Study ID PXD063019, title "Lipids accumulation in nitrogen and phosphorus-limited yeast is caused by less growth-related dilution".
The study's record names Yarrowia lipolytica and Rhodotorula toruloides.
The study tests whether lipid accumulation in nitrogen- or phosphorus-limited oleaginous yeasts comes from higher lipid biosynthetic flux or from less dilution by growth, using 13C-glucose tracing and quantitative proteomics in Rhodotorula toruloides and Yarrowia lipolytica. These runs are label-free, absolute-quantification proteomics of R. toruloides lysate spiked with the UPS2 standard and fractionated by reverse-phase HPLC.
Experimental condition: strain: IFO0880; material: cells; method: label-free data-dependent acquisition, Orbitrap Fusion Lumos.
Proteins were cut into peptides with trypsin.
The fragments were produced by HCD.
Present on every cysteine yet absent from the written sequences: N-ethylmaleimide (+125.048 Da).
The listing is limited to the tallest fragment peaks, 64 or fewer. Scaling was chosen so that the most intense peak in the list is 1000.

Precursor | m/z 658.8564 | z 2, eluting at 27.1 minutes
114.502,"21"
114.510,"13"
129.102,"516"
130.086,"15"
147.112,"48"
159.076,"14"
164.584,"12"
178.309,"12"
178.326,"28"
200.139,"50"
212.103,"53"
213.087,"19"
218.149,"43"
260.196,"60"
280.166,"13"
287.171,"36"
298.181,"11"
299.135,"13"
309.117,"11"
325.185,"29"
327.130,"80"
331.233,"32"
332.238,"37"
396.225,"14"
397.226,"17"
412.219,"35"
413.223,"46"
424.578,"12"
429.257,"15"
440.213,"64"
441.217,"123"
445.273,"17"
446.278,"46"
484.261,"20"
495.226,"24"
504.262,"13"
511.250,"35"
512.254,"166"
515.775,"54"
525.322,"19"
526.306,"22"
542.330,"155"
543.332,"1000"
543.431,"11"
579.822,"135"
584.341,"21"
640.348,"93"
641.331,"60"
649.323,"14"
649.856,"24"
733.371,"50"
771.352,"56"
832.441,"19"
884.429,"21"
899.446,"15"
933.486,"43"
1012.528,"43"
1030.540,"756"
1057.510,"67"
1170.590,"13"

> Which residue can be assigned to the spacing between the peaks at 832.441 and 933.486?
The peaks are 101.045 apart, matching threonine (T) with residue mass 101.048.

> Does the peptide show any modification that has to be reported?
No modifications to list.

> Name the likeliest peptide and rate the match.
SAKPTVTQEDIK - 0.99

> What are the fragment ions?
129.102: y1-H2O, 130.086: y1-NH3, 147.112: y1, 159.076: b2, 260.196: y2, 287.171: b3, 504.262: y4, 515.775: y9^2+, 579.822: y10^2+, 584.341: b6, 649.856: precursor-H2O^2+, 733.371: y6, 832.441: y7, 933.486: y8, 1012.528: y9-H2O, 1030.540: y9, 1057.510: b10, 1170.590: b11

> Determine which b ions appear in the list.
b2, b3, b6, b10 and b11.

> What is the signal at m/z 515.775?
Assignment for m/z 515.775: y9^2+, i.e. the last 9 residues (PTVTQEDIK), charge 2+.